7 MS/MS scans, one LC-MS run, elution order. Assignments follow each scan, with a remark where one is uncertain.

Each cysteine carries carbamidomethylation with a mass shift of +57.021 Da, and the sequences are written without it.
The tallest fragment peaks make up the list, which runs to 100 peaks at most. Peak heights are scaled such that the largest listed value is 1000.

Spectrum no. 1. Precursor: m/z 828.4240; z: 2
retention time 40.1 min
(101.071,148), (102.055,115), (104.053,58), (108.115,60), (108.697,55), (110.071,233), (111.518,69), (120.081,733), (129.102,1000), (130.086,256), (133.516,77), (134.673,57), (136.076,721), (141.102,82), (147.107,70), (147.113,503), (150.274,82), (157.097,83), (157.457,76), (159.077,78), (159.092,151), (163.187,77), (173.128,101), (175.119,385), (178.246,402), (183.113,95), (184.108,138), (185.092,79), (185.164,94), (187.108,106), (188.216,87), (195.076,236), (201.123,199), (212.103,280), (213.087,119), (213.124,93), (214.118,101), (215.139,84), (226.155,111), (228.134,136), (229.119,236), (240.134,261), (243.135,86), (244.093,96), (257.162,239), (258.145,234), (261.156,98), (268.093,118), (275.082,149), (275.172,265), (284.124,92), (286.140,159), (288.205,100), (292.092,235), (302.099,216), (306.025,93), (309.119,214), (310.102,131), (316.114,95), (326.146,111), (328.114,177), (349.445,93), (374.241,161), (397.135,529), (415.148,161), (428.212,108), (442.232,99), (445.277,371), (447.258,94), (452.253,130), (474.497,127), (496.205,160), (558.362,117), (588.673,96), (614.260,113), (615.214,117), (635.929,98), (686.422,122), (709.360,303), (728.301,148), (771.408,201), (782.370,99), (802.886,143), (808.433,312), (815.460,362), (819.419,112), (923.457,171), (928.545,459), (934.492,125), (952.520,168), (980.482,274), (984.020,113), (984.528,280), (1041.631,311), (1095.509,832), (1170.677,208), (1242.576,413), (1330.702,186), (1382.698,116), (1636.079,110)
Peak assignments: 147.11 [y1]; 275.17 [y2]; 374.24 [y3]; 445.28 [y4]; 558.36 [y5]; 686.42 [y6]; 815.46 [y7]; 928.55 [y8]; 1041.63 [y9]; 1170.68 [y10]; 1330.70 [y11]; 771.41 [y13(2+)]; 212.10 [b2]; 326.15 [b3]; 615.21 [b5]; 728.30 [b6]; 129.10 [y1-H2O]; 130.09 [y1-NH3]; 257.16 [y2-H2O]; 258.15 [y2-NH3]; 195.08 [b2-NH3]; 309.12 [b3-NH3]; 184.11 [a2]; 819.42 [precursor-H2O(2+)]; 442.23 [int EQIA]; 614.26 [int PNCEI]; 101.07 [imm(Q)]; 102.06 [imm(E)]
Matches:
1. NPNCEILEQIAVQK: 99%

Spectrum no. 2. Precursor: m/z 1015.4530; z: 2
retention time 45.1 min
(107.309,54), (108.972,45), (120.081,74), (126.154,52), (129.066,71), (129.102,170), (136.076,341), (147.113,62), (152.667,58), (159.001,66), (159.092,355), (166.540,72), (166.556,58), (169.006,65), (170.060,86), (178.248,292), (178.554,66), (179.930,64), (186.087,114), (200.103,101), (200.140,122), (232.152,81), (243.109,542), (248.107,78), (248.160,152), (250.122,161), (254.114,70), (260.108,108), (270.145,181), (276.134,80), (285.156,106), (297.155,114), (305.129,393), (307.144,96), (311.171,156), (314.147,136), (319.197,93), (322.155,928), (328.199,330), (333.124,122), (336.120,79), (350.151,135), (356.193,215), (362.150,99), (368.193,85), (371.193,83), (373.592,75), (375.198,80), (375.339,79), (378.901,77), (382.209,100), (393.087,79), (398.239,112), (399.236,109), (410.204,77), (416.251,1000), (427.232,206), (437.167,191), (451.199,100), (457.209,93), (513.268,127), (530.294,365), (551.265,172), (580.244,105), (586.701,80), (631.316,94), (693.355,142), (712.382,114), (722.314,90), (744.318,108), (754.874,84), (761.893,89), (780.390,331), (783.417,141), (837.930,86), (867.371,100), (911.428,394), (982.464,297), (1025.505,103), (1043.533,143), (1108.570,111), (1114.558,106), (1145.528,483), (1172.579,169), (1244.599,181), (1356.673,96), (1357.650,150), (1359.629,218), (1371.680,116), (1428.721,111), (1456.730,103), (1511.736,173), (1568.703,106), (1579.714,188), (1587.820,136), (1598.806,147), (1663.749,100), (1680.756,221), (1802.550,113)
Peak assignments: 147.11 [y1]; 248.16 [y2]; 319.20 [y3]; 416.25 [y4]; 530.29 [y5]; 693.36 [y6]; 780.39 [y7]; 911.43 [y8]; 982.46 [y9]; 1145.53 [y10]; 1244.60 [y11]; 1359.63 [y12]; 1579.71 [y14]; 1680.76 [y15]; 350.15 [b2]; 451.20 [b3]; 129.10 [y1-H2O]; 398.24 [y4-H2O]; 513.27 [y5-NH3]; 1663.75 [y15-NH3]; 867.37 [b7-H2O]; 322.16 [a2]; 270.15 [int PAT]; 336.12 [int GYD]; 437.17 [int TGYD]; 136.08 [imm(Y)]; 159.09 [imm(W)]
Matches:
1. WYTGYDVYAMSYNPATK: 99%

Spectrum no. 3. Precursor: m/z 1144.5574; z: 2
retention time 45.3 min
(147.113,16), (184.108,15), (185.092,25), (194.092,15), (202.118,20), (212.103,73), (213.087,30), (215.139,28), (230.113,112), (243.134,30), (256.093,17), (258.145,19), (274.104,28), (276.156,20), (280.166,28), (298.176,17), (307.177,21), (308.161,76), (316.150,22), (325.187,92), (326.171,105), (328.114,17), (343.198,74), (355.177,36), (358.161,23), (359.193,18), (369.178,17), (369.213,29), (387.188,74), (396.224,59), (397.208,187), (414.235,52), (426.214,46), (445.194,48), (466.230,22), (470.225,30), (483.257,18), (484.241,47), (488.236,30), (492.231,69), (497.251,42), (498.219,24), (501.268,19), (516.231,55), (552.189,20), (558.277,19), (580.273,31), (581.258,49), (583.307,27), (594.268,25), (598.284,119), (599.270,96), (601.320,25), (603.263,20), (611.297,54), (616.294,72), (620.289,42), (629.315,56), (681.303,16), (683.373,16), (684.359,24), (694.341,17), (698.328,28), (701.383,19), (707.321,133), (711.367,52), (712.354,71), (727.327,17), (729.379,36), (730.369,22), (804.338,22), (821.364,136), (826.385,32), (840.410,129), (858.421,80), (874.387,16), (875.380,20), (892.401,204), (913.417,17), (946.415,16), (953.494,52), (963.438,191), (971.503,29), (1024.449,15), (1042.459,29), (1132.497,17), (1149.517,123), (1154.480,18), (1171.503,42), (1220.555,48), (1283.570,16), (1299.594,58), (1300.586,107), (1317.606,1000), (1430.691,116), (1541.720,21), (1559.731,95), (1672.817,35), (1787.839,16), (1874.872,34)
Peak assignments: 147.11 [y1]; 276.16 [y2]; 492.23 [y4]; 620.29 [y5]; 707.32 [y6]; 821.36 [y7]; 892.40 [y8]; 963.44 [y9]; 1149.52 [y10]; 1220.56 [y11]; 1317.61 [y12]; 1430.69 [y13]; 1559.73 [y14]; 1672.82 [y15]; 1787.84 [y16]; 1874.87 [y17]; 230.11 [b2]; 343.20 [b3]; 414.24 [b4]; 501.27 [b5]; 616.29 [b6]; 729.38 [b7]; 858.42 [b8]; 971.50 [b9]; 258.15 [y2-H2O]; 387.19 [y3-H2O]; 603.26 [y5-NH3]; 804.34 [y7-NH3]; 874.39 [y8-H2O]; 875.38 [y8-NH3]; 946.42 [y9-NH3]; 1132.50 [y10-NH3]; 1299.59 [y12-H2O]; 1300.59 [y12-NH3]; 1541.72 [y14-H2O]; 212.10 [b2-H2O]; 213.09 [b2-NH3]; 325.19 [b3-H2O]; 326.17 [b3-NH3]; 396.22 [b4-H2O]; 397.21 [b4-NH3]; 483.26 [b5-H2O]; 484.24 [b5-NH3]; 598.28 [b6-H2O]; 599.27 [b6-NH3]; 711.37 [b7-H2O]; 712.35 [b7-NH3]; 840.41 [b8-H2O]; 953.49 [b9-H2O]; 202.12 [a2]; 701.38 [a7]; 215.14 [int TL]; 243.13 [int IE]; 256.09 [int ASD-H2O]; 274.10 [int ASD]; 316.15 [int SDI]; 355.18 [int PAW]; 358.16 [int DIE]; 426.21 [int PAWA]; 445.19 [int SDIE]; 497.25 [int PAWAA]; 611.30 [int PAWAAN]
Matches:
1. QTLASDIEIPAWAANSQSEEK: 99%

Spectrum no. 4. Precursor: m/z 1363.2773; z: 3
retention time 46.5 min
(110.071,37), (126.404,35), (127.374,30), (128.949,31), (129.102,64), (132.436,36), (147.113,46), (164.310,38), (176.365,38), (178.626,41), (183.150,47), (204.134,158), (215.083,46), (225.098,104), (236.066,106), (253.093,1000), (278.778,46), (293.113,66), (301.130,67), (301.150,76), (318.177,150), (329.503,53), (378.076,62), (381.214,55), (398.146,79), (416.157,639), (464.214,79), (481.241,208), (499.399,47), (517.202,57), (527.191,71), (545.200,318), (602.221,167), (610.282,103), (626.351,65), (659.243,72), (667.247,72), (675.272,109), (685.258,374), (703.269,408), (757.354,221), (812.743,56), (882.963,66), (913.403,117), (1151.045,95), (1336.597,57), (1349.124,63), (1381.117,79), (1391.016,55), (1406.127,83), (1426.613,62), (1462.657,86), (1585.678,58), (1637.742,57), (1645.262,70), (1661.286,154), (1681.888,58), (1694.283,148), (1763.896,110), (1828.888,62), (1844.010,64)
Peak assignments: 147.11 [y1]; 204.13 [y2]; 318.18 [y3]; 481.24 [y4]; 610.28 [y5]; 757.35 [y6]; 253.09 [b2]; 416.16 [b3]; 545.20 [b4]; 602.22 [b5]; 703.27 [b6]; 913.40 [b8]; 129.10 [y1-H2O]; 301.15 [y3-NH3]; 464.21 [y4-NH3]; 398.15 [b3-H2O]; 527.19 [b4-H2O]; 685.26 [b6-H2O]; 1426.61 [b13-NH3]; 225.10 [a2]; 517.20 [a4]; 675.27 [a6]; 293.11 [int YE]; 301.13 [int HY]; 626.35 [int PLSTLN]; 110.07 [imm(H)]
Matches:
1. DHYEGTPLSTLNDCGQGNWDM(ox)PYRPTPLVFEYNGK: 90%

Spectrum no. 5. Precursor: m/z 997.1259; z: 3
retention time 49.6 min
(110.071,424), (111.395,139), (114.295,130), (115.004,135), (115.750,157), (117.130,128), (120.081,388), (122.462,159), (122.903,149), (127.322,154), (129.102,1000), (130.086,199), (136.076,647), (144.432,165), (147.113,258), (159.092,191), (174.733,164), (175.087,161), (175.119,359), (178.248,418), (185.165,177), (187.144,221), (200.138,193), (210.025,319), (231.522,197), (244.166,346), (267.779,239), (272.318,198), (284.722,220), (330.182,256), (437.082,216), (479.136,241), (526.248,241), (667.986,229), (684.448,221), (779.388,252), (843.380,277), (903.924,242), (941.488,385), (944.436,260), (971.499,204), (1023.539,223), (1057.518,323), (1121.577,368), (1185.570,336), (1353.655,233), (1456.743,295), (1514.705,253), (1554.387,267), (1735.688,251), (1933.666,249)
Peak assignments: 175.12 [y1]; 526.25 [y4]; 843.38 [y7]; 944.44 [y8]; 1185.57 [y11]; 1057.52 [b9]; 779.39 [y7-CH4SO]; 1121.58 [y11-CH4SO]; 479.14 [int SCCA]; 110.07 [imm(H)]; 136.08 [imm(Y)]
Matches:
1. IDNHLLYTSCCAQDLGALTGM(ox)LYGMR: 60%

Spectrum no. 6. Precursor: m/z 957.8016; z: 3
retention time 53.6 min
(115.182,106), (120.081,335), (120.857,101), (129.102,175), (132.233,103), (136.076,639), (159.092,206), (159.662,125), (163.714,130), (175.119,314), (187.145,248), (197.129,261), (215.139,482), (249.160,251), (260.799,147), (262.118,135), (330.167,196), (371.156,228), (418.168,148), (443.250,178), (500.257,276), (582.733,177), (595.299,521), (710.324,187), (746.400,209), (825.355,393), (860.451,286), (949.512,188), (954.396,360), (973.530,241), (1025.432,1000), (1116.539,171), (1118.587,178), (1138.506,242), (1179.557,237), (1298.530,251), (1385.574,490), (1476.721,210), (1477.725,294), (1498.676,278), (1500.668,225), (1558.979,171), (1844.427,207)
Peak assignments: 175.12 [y1]; 595.30 [y4]; 710.32 [y5]; 825.36 [y6]; 954.40 [y7]; 1025.43 [y8]; 1138.51 [y9]; 1385.57 [y11]; 1498.68 [y12]; 1179.56 [y20(2+)]; 215.14 [b2]; 443.25 [b4]; 197.13 [b2-H2O]; 187.15 [a2]; 330.17 [int TLD]; 371.16 [int PGTD]; 120.08 [imm(F)]; 136.08 [imm(Y)]; 159.09 [imm(W)]
Matches:
1. ITLDAPGTDKVYVLSCIAEDDSWFR: 99%

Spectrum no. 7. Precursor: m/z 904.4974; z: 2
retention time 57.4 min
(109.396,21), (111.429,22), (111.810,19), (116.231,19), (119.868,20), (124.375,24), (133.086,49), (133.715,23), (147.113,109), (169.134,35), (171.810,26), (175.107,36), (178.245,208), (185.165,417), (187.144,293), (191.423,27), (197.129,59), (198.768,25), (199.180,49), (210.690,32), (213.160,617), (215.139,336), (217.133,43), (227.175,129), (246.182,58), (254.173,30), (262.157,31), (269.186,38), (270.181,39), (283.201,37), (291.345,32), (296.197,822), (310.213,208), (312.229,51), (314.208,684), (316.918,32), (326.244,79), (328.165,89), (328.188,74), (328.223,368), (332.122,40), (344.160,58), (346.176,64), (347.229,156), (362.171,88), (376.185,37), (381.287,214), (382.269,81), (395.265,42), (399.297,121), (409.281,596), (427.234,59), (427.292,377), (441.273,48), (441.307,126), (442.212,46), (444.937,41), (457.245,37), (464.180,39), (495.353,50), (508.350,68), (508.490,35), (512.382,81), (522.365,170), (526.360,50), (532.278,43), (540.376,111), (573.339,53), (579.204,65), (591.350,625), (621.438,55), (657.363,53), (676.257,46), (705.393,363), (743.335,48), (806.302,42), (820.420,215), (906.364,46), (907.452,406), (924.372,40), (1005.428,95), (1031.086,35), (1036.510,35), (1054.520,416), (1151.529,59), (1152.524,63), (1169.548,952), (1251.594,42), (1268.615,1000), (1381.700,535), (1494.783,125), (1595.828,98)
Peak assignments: 147.11 [y1]; 246.18 [y2]; 347.23 [y3]; 591.35 [y5]; 705.39 [y6]; 820.42 [y7]; 907.45 [y8]; 1054.52 [y9]; 1169.55 [y10]; 1268.62 [y11]; 1381.70 [y12]; 1494.78 [y13]; 1595.83 [y14]; 213.16 [b2]; 314.21 [b3]; 427.29 [b4]; 540.38 [b5]; 573.34 [y5-H2O]; 1036.51 [y9-H2O]; 1151.53 [y10-H2O]; 1152.52 [y10-NH3]; 1251.59 [y11-NH3]; 296.20 [b3-H2O]; 409.28 [b4-H2O]; 522.37 [b5-H2O]; 621.44 [b6-H2O]; 185.17 [a2]; 399.30 [a4]; 512.38 [a5]; 187.14 [int LT-CO]; 197.13 [int LT-H2O]; 199.18 [int IL-CO]; 215.14 [int LT]; 227.18 [int IL]; 310.21 [int LTI-H2O]; 326.24 [int ILV]; 328.17 [int PFT-H2O]; 328.19 [int LVD]; 328.22 [int LTI]; 346.18 [int PFT]; 362.17 [int VDF]; 441.27 [int ILVD]; 441.31 [int LTIL]; 464.18 [int FSDN]
Matches:
1. VLTILVDFSDNPFTVK: 99%

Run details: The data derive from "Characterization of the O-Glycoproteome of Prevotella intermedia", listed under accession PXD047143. Sample from Prevotella intermedia ATCC 25611 = DSM 20706. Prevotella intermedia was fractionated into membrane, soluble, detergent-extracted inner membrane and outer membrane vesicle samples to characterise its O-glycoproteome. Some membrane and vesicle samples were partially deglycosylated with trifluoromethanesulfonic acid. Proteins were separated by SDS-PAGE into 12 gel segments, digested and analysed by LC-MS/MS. Experimental condition: strain: ATCC 25611. Protease used: trypsin. Instrument used: Orbitrap Fusion Lumos.